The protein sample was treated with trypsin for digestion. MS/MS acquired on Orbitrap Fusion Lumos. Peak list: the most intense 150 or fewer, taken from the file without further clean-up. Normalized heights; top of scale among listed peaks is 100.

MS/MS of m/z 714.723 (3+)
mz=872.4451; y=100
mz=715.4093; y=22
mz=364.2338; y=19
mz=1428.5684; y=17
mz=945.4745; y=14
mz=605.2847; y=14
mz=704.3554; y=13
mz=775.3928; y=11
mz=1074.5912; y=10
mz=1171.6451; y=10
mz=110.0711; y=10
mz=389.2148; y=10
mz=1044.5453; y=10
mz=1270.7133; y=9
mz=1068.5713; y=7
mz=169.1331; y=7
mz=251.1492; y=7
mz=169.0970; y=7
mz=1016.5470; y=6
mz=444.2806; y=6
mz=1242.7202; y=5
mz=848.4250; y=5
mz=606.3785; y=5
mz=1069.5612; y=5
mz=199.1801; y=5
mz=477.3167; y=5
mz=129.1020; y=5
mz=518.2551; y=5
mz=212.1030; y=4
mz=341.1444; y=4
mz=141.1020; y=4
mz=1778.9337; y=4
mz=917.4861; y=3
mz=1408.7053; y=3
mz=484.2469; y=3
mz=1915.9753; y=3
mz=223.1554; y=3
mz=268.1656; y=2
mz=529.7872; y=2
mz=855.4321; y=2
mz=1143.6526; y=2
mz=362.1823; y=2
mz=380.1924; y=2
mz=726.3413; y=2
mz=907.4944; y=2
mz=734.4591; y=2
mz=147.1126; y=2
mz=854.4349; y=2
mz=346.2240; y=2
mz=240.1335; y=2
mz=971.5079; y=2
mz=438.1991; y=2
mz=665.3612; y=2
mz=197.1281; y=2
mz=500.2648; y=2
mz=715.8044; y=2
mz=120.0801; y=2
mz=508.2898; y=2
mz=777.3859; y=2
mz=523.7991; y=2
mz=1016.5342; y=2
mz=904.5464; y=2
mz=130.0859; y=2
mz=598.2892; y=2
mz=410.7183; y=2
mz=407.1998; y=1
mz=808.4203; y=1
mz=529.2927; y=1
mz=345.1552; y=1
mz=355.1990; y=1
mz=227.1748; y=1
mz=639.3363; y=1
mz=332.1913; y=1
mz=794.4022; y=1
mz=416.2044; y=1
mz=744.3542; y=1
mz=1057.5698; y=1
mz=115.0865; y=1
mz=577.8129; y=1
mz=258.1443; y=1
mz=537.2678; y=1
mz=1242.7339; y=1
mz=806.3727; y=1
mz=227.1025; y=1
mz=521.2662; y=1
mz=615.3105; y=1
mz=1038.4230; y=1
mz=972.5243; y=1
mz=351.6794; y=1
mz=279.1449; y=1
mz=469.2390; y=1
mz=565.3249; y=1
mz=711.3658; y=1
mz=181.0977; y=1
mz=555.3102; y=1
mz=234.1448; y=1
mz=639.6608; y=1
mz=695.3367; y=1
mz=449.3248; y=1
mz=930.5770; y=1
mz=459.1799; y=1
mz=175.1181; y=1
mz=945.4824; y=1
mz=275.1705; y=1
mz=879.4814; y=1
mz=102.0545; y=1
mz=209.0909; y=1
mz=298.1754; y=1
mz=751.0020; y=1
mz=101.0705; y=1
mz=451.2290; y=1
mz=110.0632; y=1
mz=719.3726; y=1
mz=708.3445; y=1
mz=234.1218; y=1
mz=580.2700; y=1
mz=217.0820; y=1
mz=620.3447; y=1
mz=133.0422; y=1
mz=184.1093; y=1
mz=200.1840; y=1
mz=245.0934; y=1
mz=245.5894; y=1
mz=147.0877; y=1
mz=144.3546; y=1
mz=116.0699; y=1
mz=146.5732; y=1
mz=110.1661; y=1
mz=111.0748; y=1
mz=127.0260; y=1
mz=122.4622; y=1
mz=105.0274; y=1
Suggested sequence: LLHLEKPNEPVPAVSEGGQK
How sure: 99%
Calculated monoisotopic mass: 2141.1481 Da
Share of listed intensity explained: 66%
Backbone bonds with an ion: 15 of 19
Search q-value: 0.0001
Measured neutral mass: 2141.147 Da
Stretches of unproven order: E5-K6, P7-E9
Explained peaks: y9+ 872.45 | b3+ 364.23 | y6+ 605.28 | y7+ 704.36 | y8+ 775.39 | b9+ 1074.59 | b10+ 1171.65 | Imm-H 110.07 | y4+ 389.21 | b11+ 1270.71 | y11+ 1068.57 | internal PV-CO 169.13 | internal LH 251.15 | internal PA 169.10 | a11+ 1242.72 | a2+ 199.18 | b4+ 477.32 | y1-H2O+ 129.10 | y5+ 518.26 | internal PN 212.10 | internal PNE 341.14 | internal PA-CO 141.10 | y17+ 1778.93 | y14+ 1408.71 | y18+ 1915.98 | internal LH-CO 223.16 | internal VPA 268.17 | a10+ 1143.65 | internal HLE-H2O 362.18 | internal HLE 380.19 | b6+ 734.46 | y1+ 147.11 | y9-H2O+ 854.43 | b3-H2O+ 346.22 | y10+ 971.51 | internal PNEP 438.20 | internal PV 197.13 | internal HLEK 508.29 | y1-NH3+ 130.09 | internal EKP 355.20 | b2+ 227.17 | y18+++ 639.34 | y3+ 332.19 | b9-NH3+ 1057.57 | b10-NH3++ 577.81 | y2-NH3+ 258.14 | internal PNEPV 537.27 | internal EP 227.10 | internal EKPN 469.24 | a4+ 449.32 | y2+ 275.17 | Imm-E 102.05 | internal EP-H2O 209.09 | Imm-Q 101.07 | internal SE 217.08 | internal PN-CO 184.11 | a2+ isotope 200.18 | Imm-H isotope 111.07